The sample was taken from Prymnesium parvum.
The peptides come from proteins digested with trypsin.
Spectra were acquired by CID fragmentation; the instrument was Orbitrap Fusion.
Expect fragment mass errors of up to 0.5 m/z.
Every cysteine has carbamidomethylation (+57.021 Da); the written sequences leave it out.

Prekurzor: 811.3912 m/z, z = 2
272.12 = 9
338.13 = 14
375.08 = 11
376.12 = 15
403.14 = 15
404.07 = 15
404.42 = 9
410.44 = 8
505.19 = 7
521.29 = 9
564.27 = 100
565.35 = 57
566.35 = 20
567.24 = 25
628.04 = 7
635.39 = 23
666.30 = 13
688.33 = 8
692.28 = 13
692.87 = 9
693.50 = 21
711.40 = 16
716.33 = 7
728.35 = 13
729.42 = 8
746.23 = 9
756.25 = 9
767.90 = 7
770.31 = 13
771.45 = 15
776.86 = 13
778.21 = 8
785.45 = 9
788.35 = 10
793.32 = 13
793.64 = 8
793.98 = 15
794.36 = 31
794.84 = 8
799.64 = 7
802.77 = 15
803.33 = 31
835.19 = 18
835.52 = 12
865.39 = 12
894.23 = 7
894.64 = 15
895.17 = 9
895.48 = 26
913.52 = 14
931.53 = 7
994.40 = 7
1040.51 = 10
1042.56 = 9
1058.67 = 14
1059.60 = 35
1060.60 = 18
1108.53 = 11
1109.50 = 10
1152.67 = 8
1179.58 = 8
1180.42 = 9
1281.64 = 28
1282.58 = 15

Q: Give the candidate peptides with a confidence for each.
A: GQGVTADVTTGAPEYR
Probability: 0.99

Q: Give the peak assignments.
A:
338.13: y(2)
564.27: y(4)
635.39: y(5)
692.28: y(6)
793.32: y(7)
894.64: y(8)
1108.53: y(10)
1179.58: y(11)
728.35: b(8)
1058.67: b(12)
711.40: b(8)-NH3
913.52: b(10)-NH3
1040.51: b(12)-H2O
802.77: precursor-H2O++
803.33: precursor-NH3++
729.42: b(8) isotope

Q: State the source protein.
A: Ciliary microtubule inner protein 2A-C-like domain-containing protein (AB1Y20_014570, A0AB34IDA3), residues 87 to 102.

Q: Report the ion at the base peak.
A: The peak at m/z 564.27 belongs to y(4), i.e. the last 4 residues (PEYR), charge 1+.